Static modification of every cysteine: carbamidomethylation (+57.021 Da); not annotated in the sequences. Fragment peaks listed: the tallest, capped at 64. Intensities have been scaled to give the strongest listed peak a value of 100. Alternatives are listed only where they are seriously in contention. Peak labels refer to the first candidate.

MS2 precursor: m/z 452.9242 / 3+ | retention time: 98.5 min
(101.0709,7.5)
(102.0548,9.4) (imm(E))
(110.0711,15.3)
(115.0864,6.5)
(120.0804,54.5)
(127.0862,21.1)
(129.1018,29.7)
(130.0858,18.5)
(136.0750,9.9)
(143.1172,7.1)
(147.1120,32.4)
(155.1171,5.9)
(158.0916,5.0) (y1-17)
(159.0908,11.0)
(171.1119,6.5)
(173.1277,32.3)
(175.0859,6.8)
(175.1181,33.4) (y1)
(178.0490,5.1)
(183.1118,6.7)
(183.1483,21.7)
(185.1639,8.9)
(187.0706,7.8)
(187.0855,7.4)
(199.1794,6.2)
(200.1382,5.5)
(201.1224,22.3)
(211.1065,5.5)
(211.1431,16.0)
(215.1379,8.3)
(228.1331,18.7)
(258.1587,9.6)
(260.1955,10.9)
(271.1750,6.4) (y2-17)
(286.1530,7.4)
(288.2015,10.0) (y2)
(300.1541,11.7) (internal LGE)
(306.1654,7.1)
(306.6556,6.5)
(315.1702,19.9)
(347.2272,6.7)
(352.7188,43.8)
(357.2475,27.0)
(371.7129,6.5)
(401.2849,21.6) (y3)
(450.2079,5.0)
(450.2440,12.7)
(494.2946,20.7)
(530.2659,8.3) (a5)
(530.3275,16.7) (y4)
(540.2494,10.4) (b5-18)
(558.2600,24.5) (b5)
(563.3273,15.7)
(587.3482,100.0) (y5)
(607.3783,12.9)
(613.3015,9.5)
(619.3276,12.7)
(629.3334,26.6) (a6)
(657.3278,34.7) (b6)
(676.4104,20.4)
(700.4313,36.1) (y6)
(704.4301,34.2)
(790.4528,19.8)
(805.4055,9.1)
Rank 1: GNRETVLGELLR - 99%
PTMs: none
Error: -1.0 ppm
Explained intensity: 33%
Backbone bonds with an ion: 7 of 11
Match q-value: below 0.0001
Organism: Sparus aurata
Neutral mass: 1355.751 Da
Residues whose order the peaks leave open: G1-T5

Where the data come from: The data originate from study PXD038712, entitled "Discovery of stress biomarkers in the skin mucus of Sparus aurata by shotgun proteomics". Sample source (organism): Sparus aurata. Sample details: material: skin mucus; treatment: hypoxia. The digesting enzyme was trypsin. MS/MS acquired on Q Exactive.